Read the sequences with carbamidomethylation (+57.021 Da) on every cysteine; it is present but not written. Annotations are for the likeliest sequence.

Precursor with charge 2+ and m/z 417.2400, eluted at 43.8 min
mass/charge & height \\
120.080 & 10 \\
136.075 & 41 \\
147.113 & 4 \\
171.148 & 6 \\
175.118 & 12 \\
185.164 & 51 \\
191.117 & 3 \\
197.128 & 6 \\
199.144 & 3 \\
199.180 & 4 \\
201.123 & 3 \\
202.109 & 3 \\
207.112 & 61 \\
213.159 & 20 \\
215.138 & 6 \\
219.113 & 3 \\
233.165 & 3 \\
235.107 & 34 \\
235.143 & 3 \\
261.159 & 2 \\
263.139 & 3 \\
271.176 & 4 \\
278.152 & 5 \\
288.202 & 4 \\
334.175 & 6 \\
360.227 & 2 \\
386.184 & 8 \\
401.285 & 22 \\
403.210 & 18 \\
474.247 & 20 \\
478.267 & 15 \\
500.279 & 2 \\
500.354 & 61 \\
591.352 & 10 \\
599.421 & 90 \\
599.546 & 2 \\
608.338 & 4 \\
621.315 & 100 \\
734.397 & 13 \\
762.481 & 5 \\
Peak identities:
immonium F: 120.080
y1: 175.118
a2: 185.164
b2: 213.159
b3: 360.227
y3-NH3: 386.184
y3: 403.210
y4: 474.247
y5: 621.315
y6: 734.397
Proposed sequence: VLFAPMR (very high)
Modifications: none; Share of listed intensity explained: 38%; Cleavages seen: 5 of 6; Protein's organism: Homo sapiens; Residues the ladder does not order: P5-M6

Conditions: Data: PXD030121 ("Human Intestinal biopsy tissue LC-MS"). The analysed material came from Homo sapiens. Conditions of this sample: material: colon biopsy tissue; clinical group: severe ulcerative colitis; treatment: none (no infliximab history). The digest was prepared with trypsin. Acquired on Orbitrap Exploris 480 with HCD.